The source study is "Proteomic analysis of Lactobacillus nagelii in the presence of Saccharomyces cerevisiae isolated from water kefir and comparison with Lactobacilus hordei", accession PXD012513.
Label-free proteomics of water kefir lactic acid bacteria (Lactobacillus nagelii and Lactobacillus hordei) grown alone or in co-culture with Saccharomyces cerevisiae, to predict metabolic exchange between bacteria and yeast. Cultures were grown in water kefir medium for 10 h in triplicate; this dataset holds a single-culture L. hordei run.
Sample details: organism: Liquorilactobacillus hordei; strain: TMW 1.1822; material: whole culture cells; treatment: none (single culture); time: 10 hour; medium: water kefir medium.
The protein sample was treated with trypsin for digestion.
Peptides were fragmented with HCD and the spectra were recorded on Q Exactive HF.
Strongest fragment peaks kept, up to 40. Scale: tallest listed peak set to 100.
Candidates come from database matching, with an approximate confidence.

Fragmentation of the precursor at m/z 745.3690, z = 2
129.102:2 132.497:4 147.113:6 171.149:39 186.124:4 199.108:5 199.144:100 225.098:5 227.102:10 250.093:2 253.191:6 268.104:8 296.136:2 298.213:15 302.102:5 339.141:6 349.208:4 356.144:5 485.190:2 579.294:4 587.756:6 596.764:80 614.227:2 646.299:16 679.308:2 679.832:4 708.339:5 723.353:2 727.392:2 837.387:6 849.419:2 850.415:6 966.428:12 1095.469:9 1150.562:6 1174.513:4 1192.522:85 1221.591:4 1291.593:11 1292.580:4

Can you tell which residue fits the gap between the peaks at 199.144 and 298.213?
The match is valine (V): gap 99.069, residue mass 99.068.

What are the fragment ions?
147.113 = y1 +K, 349.208 = y3 +TT, 579.294 = y5 +TE, 708.339 = y6 +E, 837.387 = y7 +E, 966.428 = y8 +E, 1095.469 = y9 +E, 1192.522 = y10 +P, 596.764 = y10++, 1291.593 = y11 +V, 646.299 = y11++, 199.144 = b2 +VV, 298.213 = b3 +V, 129.102 = y1-H2O, 1174.513 = y10-H2O, 587.756 = y10-H2O++, 171.149 = a2, 199.108 = internal PE-CO, 227.102 = internal PE, 356.144 = internal PEE, 485.190 = internal PEEE, 614.227 = internal PEEEE

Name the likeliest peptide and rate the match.
#1 VVVPEEEETETTK	99%

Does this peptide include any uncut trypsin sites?
Zero missed sites.

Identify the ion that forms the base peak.
That's b2 at m/z 199.144, in other words the first 2 residues (VV), charge 1+.